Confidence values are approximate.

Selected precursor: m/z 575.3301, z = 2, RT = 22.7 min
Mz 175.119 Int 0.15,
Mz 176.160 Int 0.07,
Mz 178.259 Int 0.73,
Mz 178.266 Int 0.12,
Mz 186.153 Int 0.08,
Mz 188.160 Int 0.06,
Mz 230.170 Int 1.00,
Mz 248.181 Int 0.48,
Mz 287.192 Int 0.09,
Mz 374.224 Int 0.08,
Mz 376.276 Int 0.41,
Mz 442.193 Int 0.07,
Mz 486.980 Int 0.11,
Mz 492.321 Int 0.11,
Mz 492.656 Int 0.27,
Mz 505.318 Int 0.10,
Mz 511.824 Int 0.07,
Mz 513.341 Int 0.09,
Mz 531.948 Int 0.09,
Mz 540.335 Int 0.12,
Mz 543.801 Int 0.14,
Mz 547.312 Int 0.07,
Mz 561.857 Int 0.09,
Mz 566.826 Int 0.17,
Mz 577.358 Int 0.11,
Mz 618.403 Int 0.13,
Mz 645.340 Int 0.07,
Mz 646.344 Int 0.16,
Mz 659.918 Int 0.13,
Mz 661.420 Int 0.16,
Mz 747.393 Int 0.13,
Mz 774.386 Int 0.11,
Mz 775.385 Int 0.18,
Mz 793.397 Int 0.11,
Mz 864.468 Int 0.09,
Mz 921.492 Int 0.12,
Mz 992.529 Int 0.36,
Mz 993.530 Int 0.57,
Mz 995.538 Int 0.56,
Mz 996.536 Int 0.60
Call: (tmt)-GSAEAEK(tmt)
Confidence: good
Formula: C43[13C]8H86N10[15N]2O17
Calculated mass: 1148.6443 Da
Precursor mass error: +1.2 ppm
Backbone bonds with an ion: 4 of 6
Measured neutral mass: 1148.646 Da
Stretches of unproven order: A3-A5
Labelled peaks: [(376.276, "y1"), (505.318, "y2"), (287.192, "b1"), (374.224, "b2"), (645.340, "b5"), (774.386, "b6"), (230.170, "tag ion")]

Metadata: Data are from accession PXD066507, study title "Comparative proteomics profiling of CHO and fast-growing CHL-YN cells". The analysed material came from Cricetulus griseus. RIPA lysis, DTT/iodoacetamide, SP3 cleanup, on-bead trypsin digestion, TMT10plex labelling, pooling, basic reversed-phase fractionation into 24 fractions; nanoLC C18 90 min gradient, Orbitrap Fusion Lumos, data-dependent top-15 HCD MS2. Conditions of this sample: tmt channels: CHO-K1-IgG cells, CHL-YN-IgG cells, lung tissue (triplicates); fraction: 24. Digestion of the proteins employed trypsin. Fragment spectra were generated by HCD and measured on Orbitrap Fusion Lumos.